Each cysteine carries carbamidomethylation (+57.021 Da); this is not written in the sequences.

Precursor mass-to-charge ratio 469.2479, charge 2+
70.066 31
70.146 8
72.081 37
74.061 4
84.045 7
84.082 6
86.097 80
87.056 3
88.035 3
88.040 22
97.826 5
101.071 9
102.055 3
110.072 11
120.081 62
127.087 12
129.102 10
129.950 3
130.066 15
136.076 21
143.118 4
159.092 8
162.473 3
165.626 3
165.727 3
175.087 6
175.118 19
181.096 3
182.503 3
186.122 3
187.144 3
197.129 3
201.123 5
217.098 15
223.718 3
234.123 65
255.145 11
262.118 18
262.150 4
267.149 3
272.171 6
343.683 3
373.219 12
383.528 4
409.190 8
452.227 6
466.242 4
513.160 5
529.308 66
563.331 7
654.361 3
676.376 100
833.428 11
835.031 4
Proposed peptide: NFFGVTPR (prob. 0.95)
PTMs: none
Elemental formula: C44H64N12O11
Explained intensity: 57%
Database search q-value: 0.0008
Protein match: HTH-type transcriptional regulator ArgR (argR, G3XCU2)
Protein's organism: Pseudomonas aeruginosa
Neutral mass: 936.481 Da
Residues whose order the peaks leave open: N1-F2, G4-V5
Marked peaks:
- y6, 676.376
- y5, 529.308
- a2, 234.123
- F immonium, 120.081
- V immonium, 72.081
- P immonium, 70.066
- y1, 175.118
- b2, 262.118
- y3, 373.219
- y2-NH3, 255.145
- b3, 409.190
- y2, 272.171
- VT internal, 201.123
- T immonium, 74.061
- a1, 87.056

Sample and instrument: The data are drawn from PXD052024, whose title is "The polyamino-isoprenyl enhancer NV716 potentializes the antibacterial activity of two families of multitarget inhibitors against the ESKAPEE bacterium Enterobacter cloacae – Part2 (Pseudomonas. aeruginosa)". Taxonomy: Pseudomonas aeruginosa BWHPSA046. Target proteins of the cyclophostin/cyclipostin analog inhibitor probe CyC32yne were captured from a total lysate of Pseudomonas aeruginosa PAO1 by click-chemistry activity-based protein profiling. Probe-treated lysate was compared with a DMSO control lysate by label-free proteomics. Recorded for this sample: strain: PAO1; material: total cell lysate; extract: streptavidin enrichment of desthiobiotin-clicked proteins. The sample was digested using trypsin. Note that the instrument was Q Exactive Plus. Where isotope peaks gave a fragment's charge, it was converted to its singly charged m/z.